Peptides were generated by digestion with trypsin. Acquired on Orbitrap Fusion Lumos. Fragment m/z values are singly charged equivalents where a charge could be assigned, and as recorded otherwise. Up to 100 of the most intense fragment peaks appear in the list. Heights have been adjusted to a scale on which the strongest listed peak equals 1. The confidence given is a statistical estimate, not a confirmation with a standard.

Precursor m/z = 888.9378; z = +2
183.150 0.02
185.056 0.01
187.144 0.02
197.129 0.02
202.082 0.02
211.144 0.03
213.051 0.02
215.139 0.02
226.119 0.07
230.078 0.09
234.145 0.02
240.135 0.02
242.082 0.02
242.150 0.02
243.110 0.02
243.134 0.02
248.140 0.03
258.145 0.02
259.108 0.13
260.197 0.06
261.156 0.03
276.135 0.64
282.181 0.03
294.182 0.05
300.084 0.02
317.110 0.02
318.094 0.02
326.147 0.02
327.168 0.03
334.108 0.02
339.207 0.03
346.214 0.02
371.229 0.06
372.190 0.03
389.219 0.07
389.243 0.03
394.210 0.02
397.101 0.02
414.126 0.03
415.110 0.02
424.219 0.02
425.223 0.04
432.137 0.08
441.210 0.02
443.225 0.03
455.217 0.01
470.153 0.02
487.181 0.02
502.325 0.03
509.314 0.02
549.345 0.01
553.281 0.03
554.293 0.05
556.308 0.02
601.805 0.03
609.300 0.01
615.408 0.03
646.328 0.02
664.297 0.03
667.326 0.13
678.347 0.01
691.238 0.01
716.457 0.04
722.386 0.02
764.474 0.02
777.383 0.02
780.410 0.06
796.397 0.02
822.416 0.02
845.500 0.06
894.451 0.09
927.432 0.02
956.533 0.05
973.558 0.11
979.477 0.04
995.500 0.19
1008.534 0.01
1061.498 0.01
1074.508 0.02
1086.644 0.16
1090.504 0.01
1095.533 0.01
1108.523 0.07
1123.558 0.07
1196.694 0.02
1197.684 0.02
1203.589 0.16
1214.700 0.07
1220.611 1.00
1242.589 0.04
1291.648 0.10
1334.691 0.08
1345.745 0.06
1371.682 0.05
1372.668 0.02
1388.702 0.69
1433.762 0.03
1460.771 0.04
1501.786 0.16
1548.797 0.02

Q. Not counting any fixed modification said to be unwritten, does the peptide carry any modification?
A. Nope.

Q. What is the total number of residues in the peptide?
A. Its length is 15 residues.

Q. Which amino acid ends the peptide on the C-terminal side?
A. Residue: lysine (K).

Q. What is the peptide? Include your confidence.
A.
* NDSDMQLQETLLELK [secure, 99%]

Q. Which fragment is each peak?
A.
260.20: y2
389.24: y3
502.33: y4
615.41: y5
716.46: y6
845.50: y7
973.56: y8
1086.64: y9
1214.70: y10
1345.75: y11
1460.77: y12
230.08: b2
317.11: b3
432.14: b4
691.24: b6
371.23: y3-18
956.53: y8-17
1196.69: y10-18
1197.68: y10-17
213.05: b2-17
300.08: b3-17
414.13: b4-18
415.11: b4-17
202.08: a2

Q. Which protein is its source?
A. Myosin-1 (MYO1, P08964), residues 1542 to 1556.

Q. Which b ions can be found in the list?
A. b2, b3, b4 and b6.